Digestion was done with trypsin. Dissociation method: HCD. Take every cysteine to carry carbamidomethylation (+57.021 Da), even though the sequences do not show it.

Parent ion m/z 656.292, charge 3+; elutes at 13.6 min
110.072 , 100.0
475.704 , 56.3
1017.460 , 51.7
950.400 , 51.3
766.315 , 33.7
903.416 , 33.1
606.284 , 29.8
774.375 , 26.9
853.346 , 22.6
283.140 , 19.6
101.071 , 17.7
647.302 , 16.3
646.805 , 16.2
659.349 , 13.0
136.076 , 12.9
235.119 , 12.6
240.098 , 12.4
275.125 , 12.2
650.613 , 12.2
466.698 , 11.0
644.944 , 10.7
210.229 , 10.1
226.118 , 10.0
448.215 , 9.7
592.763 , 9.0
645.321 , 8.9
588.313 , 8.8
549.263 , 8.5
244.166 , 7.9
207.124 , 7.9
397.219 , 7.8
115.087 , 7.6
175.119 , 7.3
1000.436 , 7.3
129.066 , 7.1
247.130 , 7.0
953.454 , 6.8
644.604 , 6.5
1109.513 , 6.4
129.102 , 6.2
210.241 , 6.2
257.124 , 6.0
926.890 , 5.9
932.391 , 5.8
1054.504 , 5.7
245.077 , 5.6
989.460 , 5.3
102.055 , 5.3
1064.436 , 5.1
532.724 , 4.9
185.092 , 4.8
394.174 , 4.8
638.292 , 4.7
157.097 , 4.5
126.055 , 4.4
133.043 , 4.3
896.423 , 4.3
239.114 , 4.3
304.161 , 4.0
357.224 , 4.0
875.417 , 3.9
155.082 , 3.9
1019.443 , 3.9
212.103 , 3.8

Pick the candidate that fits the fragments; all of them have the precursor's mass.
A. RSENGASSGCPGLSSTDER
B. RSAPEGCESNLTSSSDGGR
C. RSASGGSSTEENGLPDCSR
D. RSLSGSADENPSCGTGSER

(D)

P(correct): 99%
Fragment assignments: immonium E 102.055, immonium C(cam) 133.043, int(PS-CO) 157.097, y1 175.119, int(PS) 185.092, int(NP) 212.103, int(DE) 245.077, y2 304.161, b3 357.224, y4 448.215, y9-H2O²⁺ 466.698, y9²⁺ 475.704, y10²⁺ 532.724, y5 549.263, b6 588.313, b12-NH3²⁺ 592.763, y6 606.284, precursor-NH3³⁺ 650.613, b7 659.349, y7 766.315, b8 774.375, y8 853.346, a9 875.417, b9 903.416, y9-H2O 932.391, y9 950.400, a10 989.460, b10-NH3 1000.436, b10 1017.460, y10 1064.436